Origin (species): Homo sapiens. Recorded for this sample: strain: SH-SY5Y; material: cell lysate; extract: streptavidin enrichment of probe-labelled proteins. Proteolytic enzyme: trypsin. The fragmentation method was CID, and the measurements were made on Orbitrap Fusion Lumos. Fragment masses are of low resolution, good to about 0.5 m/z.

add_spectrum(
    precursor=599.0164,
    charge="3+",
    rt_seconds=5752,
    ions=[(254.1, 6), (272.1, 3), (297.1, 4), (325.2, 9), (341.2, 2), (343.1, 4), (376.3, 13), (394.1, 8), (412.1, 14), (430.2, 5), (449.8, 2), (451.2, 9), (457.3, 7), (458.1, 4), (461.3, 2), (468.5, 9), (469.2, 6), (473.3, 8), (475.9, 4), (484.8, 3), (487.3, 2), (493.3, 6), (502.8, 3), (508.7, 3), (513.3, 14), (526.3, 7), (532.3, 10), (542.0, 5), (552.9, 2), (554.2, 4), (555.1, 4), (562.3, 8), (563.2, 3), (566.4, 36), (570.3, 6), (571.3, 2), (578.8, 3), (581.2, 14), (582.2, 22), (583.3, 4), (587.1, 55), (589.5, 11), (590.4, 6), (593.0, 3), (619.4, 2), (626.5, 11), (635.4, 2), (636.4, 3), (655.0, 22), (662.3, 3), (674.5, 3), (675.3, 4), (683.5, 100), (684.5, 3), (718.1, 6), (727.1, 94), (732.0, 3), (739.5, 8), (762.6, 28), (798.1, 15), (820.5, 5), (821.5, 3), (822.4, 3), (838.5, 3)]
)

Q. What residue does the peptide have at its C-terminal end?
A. K = lysine.

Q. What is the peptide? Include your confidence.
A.
  EAAASGLPLM(+15.99)VIIHK(+229.16) (prob. 99%)

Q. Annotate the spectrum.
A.
* 272.1 = b3
* 325.2 = b4-H2O
* 343.1 = b4
* 376.3 = y1
* 412.1 = b5-H2O
* 430.2 = b5
* 487.3 = b6
* 513.3 = y2
* 582.2 = b7-H2O
* 583.3 = b7-H2O isotope
* 626.5 = y3
* 655.0 = y9++
* 683.5 = y10++
* 727.1 = y11++
* 739.5 = y4
* 762.6 = y12++
* 798.1 = y13++
* 838.5 = y5

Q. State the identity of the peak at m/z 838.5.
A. Identity of m/z 838.5: y5 - the last 5 residues (VIIHK), charge 1+.

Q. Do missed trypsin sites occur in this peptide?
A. The peptide contains none.